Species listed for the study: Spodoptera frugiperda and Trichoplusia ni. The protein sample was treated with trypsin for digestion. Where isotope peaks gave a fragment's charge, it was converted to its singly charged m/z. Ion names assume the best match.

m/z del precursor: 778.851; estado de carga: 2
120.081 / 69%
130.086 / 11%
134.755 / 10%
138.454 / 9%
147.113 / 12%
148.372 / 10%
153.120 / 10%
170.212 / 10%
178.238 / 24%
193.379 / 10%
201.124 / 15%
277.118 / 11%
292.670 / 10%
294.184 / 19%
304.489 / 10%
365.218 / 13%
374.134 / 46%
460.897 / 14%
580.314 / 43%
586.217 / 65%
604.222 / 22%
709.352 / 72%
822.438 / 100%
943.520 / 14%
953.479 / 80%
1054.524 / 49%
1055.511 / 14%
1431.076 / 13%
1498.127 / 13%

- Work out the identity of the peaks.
  147.113 y1 +K | 294.184 y2 +F | 365.218 y3 +A | 580.314 y5 +SQ | 709.352 y6 +E | 822.438 y7 +L | 953.479 y8 +M | 1054.524 y9 +T | 374.134 b3 +[Gln->pyro-Glu]-QDF | 604.222 b5 +ET | 130.086 y1-NH3 | 586.217 b5-H2O | 277.118 internal FE | 120.081 immonium F

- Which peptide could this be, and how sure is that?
  - [Gln->pyro-Glu]-QDFETMLESQAFK (prob. 99%)

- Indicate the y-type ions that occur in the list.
  y1, y2, y3, y5, y6, y7, y8 and y9.